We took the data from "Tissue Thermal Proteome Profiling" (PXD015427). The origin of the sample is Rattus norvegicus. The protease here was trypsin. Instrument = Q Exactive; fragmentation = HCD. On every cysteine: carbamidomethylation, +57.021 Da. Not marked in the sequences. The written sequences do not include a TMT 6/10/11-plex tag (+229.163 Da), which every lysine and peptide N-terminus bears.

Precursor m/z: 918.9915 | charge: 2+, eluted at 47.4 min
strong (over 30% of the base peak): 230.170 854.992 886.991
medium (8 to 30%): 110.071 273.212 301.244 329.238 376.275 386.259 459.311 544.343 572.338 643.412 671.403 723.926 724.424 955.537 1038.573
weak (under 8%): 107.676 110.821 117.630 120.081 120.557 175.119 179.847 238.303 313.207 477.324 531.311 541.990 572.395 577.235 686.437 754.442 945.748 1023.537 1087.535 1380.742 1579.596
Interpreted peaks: 230.170 [whole tag]; 301.244 [a1]; 329.238 [b1]; 376.275 [y1]; 386.259 [b2]; 459.311 [y2-CH4SO]; 544.343 [a3]; 572.338 [b3]; 572.395 [y3-CH4SO]; 643.412 [a4]; 671.403 [b4]; 686.437 [y4-CH4SO]; 754.442 [b5-CH4SO]; 886.991 [precursor-CH4SO++]; 955.537 [y7-CH4SO]; 1023.537 [b8-CH4SO]; 1087.535 [b8]
Candidate: VGWVM[Oxidation]GPDNIM[Oxidation]K, probability 0.99
Modified residues: oxidation on M5 and oxidation on M11
Elemental formula: C76[13C]8H135N17[15N]2O22S2
Mass error: +0.3 ppm
Bonds covered: 6 of 11
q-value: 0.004
Protein match: Kynurenine--oxoglutarate transaminase 1 (Kyat1, Q08415)